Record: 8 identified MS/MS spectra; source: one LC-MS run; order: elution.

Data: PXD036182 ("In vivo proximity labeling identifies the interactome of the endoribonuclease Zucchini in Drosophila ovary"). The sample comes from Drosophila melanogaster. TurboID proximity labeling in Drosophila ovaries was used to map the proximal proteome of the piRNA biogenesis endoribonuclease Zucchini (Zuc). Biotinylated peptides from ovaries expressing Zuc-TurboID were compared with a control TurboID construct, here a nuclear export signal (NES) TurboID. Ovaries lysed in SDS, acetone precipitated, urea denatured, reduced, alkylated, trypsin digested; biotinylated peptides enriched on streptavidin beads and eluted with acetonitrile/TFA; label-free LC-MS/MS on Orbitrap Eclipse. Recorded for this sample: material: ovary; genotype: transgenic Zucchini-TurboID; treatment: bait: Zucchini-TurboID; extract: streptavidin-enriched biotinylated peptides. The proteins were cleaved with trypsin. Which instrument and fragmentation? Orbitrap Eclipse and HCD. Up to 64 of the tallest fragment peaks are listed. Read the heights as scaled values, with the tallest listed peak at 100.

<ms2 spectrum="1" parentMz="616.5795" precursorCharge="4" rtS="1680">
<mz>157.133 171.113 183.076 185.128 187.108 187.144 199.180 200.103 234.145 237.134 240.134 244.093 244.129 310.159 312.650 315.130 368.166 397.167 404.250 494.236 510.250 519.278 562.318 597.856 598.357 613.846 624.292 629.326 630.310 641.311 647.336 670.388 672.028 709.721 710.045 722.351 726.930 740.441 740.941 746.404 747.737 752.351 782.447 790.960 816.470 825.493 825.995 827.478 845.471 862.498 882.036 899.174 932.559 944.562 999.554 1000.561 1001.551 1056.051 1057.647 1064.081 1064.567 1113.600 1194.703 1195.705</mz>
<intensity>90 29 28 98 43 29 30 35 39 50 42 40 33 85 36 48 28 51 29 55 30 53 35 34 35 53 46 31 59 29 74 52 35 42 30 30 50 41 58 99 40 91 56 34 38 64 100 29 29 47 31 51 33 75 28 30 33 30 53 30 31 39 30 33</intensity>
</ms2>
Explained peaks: b2 = 237.134; b5++ = 312.650; b6-NH3++ = 368.166; b3 = 397.167; b4 = 510.250; y11++ = 613.846; b5 = 624.292; y12++ = 670.388; y13++ = 726.930; b6 = 752.351; y14-NH3++ = 782.447; y14++ = 790.960; y8-NH3 = 845.471; y8 = 862.498; y9 = 999.554; y9 M+1 = 1000.561; y10 = 1113.600
Peptide call: VHC(cam)LNQMQLILNHSKLSQTAK - almost certain, 99%
PTMs: carbamidomethylation on C3
Monoisotopic mass: 2462.2886 Da
Bonds covered: 12 of 20

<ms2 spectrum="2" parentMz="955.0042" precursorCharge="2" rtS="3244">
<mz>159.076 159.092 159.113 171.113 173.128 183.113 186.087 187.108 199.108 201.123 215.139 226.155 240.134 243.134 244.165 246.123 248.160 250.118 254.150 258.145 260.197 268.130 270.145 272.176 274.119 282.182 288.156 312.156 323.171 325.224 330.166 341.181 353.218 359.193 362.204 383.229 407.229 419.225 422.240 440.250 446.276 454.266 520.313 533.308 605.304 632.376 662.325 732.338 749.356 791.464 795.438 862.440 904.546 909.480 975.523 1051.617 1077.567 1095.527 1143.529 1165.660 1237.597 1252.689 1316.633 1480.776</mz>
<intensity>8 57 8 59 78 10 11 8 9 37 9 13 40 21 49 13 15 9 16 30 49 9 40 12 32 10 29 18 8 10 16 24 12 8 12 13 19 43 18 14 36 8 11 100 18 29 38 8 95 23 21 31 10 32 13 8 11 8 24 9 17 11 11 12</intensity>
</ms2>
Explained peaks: a2 = 215.139; y2-H2O = 226.155; b2 = 243.134; y2 = 244.165; b3-H2O = 312.156; b3 = 330.166; y3 = 407.229; y4 = 520.313; y7 = 791.464; y8 = 904.546; y9 = 1051.617; y10 = 1165.660; y11 = 1252.689; y13 = 1480.776
Peptide call: LESVNNSNFIGTILYPK - highly likely, 90%
PTMs: none
Monoisotopic mass: 1907.9993 Da
Bonds covered: 11 of 16
Organism: Drosophila melanogaster

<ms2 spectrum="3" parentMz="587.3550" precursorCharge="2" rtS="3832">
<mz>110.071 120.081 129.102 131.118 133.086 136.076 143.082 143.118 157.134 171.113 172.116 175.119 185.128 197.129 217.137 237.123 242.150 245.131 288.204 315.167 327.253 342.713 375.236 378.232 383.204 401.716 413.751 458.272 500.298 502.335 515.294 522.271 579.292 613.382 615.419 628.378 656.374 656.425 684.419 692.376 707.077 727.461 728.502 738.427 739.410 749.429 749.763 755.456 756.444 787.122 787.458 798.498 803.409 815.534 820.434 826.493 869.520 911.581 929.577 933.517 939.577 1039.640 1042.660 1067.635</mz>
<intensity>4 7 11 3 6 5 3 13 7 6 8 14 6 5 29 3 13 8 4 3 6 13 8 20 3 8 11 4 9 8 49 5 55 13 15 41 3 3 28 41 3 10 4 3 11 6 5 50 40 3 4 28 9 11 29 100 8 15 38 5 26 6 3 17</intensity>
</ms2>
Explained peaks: y1 = 175.119; a2 = 217.137; b2 = 245.131; y2 = 288.204; y4 = 502.335; y5 = 615.419; y6 = 728.502; y7 = 815.534; y8 = 929.577; y9 = 1042.660
Peptide call: MINSLITLLR - almost certain, 99%
PTMs: none
Monoisotopic mass: 1172.6951 Da
Bonds covered: 8 of 9
Likely co-fragmented peptide: RPFVIAAALQLGM(ox)SLR (3+, m/z 587.01): y3 = 375.236; b4 = 500.298; y4 = 522.271; y5 = 579.292; b5 = 613.382; b6 = 684.419; y6 = 692.376; b7 = 755.456; y7 = 820.434; b8 = 826.493; y8 = 933.517; b9 = 939.577; b10 = 1067.635

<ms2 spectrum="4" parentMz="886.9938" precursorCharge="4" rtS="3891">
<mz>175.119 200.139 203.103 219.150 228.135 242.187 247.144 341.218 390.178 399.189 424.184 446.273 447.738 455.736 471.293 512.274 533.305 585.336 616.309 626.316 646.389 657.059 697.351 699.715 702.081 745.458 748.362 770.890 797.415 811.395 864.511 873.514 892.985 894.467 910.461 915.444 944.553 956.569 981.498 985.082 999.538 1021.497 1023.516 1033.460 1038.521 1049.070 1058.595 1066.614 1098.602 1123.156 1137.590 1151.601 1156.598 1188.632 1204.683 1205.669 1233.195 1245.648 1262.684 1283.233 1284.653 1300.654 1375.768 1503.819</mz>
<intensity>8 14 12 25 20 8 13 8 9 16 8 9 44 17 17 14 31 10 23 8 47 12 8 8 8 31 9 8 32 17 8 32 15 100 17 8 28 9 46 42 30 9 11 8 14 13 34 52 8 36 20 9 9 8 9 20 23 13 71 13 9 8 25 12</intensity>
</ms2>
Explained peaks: a2 = 200.139; b2 = 228.135; internal LK = 242.187; b3 = 341.218; internal PPDN = 424.184; y8++ = 447.738; y4 = 471.293; y5 = 585.336; b18+++ = 657.059; y7 = 797.415; b15++ = 864.511; y8 = 894.467; b17++ = 956.569; y9 = 981.498; b18++ = 985.082; b19++ = 1066.614; b20++ = 1123.156; y11 = 1137.590; b21++ = 1204.683; b22++ = 1233.195; y12 = 1300.654
Peptide call: NILKKFVTISDLRAQIAGYLYGVSPPDNPQVK - highly likely, 90%
PTMs: none
Monoisotopic mass: 3543.9453 Da
Bonds covered: 14 of 31
Organism: Drosophila melanogaster
Likely co-fragmented peptide: FVPSVDINANVQIGFNAQVLSTGLR (3+, m/z 887.15): y1 = 175.119; b2 = 247.144; y4 = 446.273; y5 = 533.305; y6 = 646.389; y7 = 745.458; y8 = 873.514; y9 = 944.553; y10 = 1058.595; b11 = 1156.598; y11 = 1205.669; y12 = 1262.684; b12 = 1284.653; y13 = 1375.768; y14 = 1503.819

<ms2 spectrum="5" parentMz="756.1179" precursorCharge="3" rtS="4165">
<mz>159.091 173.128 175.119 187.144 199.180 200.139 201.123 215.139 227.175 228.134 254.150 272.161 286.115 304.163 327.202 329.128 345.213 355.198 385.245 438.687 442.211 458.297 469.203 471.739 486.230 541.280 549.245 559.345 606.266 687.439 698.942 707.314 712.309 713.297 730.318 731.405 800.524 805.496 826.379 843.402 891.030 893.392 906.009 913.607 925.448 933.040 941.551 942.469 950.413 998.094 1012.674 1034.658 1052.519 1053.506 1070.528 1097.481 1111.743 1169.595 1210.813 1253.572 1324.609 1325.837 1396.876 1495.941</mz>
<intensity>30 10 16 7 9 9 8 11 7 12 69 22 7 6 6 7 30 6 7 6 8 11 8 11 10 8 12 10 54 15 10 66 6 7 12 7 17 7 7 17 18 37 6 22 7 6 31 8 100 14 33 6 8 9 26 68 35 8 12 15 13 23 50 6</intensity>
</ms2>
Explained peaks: b3-H2O = 254.150; b3 = 272.161; internal GNN = 286.115; y3-H2O = 327.202; y3 = 345.213; b4 = 385.245; y4 = 458.297; y5 = 559.345; y6 = 687.439; y13++ = 698.942; y7 = 800.524; y15++ = 805.496; y17++ = 891.030; y8 = 913.607; y18-NH3++ = 933.040; y18++ = 941.551; y19++ = 998.094; y9 = 1012.674; y10 = 1111.743; y11 = 1210.813; y12 = 1325.837; y13 = 1396.876; y14 = 1495.941
Peptide call: GTILTGNNVADVVVILKTLPTK - almost certain, 99%
PTMs: none
Monoisotopic mass: 2265.3308 Da
Bonds covered: 16 of 21
Organism: Drosophila melanogaster
Likely co-fragmented peptide: LSNSPC(cam)ALVAGVFGWTGNMER (3+, m/z 756.03): y1 = 175.119; b2 = 201.123; y2 = 304.163; y4 = 549.245; y5 = 606.266; y6 = 707.314; b7 = 730.318; b8 = 843.402; y7 = 893.392; b9 = 942.469; y8 = 950.413; b11 = 1070.528; y9 = 1097.481; b12 = 1169.595; y11 = 1253.572; y12 = 1324.609

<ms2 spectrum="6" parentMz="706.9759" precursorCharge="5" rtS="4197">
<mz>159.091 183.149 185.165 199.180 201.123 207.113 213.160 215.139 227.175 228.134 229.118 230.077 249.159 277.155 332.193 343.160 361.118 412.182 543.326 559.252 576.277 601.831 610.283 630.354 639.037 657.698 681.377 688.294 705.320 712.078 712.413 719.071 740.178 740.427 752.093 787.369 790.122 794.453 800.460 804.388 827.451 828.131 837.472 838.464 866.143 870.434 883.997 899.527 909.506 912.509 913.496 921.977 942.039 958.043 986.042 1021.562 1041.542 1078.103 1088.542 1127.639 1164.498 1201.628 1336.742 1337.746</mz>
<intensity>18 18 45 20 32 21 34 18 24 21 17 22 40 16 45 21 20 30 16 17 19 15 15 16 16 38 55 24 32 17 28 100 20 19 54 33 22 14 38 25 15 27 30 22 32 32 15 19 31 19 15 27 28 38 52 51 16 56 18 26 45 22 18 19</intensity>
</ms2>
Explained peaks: internal LV-CO = 185.165; internal EV-CO = 201.123; a2 = 207.113; internal LV = 213.160; internal NL = 228.134; internal EV = 229.118; internal ND = 230.077; internal LY-CO = 249.159; internal LY = 277.155; y3 = 332.193; internal NDL = 343.160; internal MND = 361.118; b6-NH3 = 559.252; b6 = 576.277; y5 = 610.283; y18+++ = 657.698; y19+++ = 681.377; b7-NH3 = 688.294; b7 = 705.320; y20+++ = 719.071; y21+++ = 752.093; b8 = 804.388; y15++ = 827.451; y23+++ = 828.131; y24+++ = 866.143; y7 = 870.434; y16++ = 883.997; y18++ = 986.042; y19++ = 1021.562; y20++ = 1078.103; y21++ = 1127.639; b11 = 1164.498
Peptide call: FSGGNLEVMNDLVLAGFLGRKSGKGIFLYDGQK - highly likely, 90%
PTMs: none
Monoisotopic mass: 3529.8392 Da
Bonds covered: 15 of 32
Organism: Drosophila melanogaster

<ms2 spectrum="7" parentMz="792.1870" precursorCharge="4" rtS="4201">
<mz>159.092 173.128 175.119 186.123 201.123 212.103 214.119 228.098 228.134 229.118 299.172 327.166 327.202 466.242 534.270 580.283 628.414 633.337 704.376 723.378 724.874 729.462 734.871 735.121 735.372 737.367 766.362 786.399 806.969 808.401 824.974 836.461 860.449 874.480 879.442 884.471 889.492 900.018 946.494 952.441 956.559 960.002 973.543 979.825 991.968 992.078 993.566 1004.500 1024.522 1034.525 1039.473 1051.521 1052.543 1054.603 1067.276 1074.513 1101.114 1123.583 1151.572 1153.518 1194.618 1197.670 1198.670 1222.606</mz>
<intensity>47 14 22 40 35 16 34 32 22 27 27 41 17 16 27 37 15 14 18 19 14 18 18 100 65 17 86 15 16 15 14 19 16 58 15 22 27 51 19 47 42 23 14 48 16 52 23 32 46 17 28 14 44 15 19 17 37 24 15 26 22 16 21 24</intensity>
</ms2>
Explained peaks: y2-NH3 = 201.123; b7 = 723.378; y13++ = 806.969; b8 = 836.461; y15++ = 900.018; y16++ = 956.559; y17++ = 992.078; b19++ = 1034.525; b10 = 1052.543; y19++ = 1101.114
Peptide call: ILHGSTNLESMALSVQC(cam)LLRLQRVDLAK - highly likely, 90%
PTMs: carbamidomethylation on C17
Monoisotopic mass: 3164.7162 Da
Bonds covered: 9 of 27
Organism: Drosophila melanogaster
Likely co-fragmented peptide: IDFPRPMFFANSWWNYQR (3+, m/z 792.38): y1 = 175.119; b2 = 229.118; y3 = 466.242; y4 = 580.283; y5 = 766.362; y6 = 952.441; b8 = 1004.500; y7 = 1039.473; b9 = 1151.572; y8 = 1153.518; b10 = 1222.606

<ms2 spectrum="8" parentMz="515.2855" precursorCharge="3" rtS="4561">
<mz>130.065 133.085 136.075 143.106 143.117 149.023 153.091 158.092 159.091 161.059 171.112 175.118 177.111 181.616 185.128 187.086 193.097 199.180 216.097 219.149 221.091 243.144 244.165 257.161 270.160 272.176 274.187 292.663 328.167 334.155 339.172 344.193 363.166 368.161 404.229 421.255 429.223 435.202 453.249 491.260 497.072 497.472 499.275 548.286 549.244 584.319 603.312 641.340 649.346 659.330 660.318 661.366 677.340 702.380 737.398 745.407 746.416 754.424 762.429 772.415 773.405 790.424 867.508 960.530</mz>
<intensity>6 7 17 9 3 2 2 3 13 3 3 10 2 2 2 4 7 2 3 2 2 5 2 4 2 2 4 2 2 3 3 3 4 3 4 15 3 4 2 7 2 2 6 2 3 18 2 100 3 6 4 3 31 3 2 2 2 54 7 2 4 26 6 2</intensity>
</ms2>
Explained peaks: imm. Y = 136.075; internal LG-CO = 143.117; y1-NH3 = 158.092; imm. W = 159.091; internal LG = 171.112; y1 = 175.118; internal GY-CO = 193.097; internal NT = 216.097; internal GY = 221.091; b2 = 243.144; y2-NH3 = 257.161; y2 = 274.187; y4++ = 292.663; internal FW = 334.155; b5++ = 339.172; b3 = 344.193; internal NTF = 363.166; internal GYF = 368.161; y3-NH3 = 404.229; y3 = 421.255; internal TFW = 435.202; b4 = 491.260; internal TFWI = 548.286; internal NTFW = 549.244; y4 = 584.319; y5 = 641.340; a5 = 649.346; b5-H2O = 659.330; b5-NH3 = 660.318; b5 = 677.340; y6-NH3 = 737.398; y6 = 754.424; a6 = 762.429; b6-H2O = 772.415; b6 = 790.424; y7 = 867.508; b8 = 960.530
Peptide call: KNTFWILGYFVR - almost certain, 99%
PTMs: none
Monoisotopic mass: 1542.8347 Da
Bonds covered: 10 of 11
Organism: Drosophila melanogaster